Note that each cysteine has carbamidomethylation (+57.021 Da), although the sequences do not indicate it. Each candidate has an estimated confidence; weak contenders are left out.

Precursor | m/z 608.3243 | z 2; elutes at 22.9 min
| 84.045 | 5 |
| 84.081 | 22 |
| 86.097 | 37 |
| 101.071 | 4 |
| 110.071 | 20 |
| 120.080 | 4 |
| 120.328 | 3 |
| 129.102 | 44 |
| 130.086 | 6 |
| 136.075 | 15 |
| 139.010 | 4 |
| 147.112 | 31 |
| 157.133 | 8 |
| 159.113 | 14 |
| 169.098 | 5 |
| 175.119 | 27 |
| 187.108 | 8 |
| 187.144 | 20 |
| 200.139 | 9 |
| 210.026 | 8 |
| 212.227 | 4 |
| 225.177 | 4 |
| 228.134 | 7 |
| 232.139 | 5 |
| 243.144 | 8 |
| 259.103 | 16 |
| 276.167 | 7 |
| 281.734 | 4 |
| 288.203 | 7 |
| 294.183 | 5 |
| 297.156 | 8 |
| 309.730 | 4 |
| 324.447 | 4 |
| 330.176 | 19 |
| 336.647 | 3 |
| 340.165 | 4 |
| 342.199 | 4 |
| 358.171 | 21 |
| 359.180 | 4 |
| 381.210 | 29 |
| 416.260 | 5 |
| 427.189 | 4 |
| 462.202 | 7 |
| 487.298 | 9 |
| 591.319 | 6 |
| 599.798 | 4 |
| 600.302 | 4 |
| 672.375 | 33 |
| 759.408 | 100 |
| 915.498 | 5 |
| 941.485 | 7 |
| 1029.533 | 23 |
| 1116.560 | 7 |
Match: VSGGGVSGQAGAIR
Probability correct: 99%
Modified residues: none
Calculated mass: 1214.6367 Da
Precursor mass error: -2.2 ppm
Share of listed intensity explained: 52%
Bond coverage: 10 of 13
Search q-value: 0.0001
Measured neutral mass: 1214.634 Da
Stretches of unproven order: G8-Q9, G11-A12
Explained peaks:
* 84.045 = imm Q-NH3
* 86.097 = imm L/I
* 101.071 = imm Q
* 159.113 = a2
* 169.098 = b2-H2O
* 175.119 = y1
* 187.108 = b2
* 259.103 = int(SGGG)
* 288.203 = y2
* 330.176 = a5
* 340.165 = b5-H2O
* 358.171 = b5
* 416.260 = y4
* 487.298 = y5
* 672.375 = y7
* 759.408 = y8
* 915.498 = y10
* 1029.533 = y12
* 1116.560 = y13

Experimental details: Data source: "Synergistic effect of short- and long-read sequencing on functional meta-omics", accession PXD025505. Peptides were produced with trypsin as the protease. Data acquired on Q Exactive HF.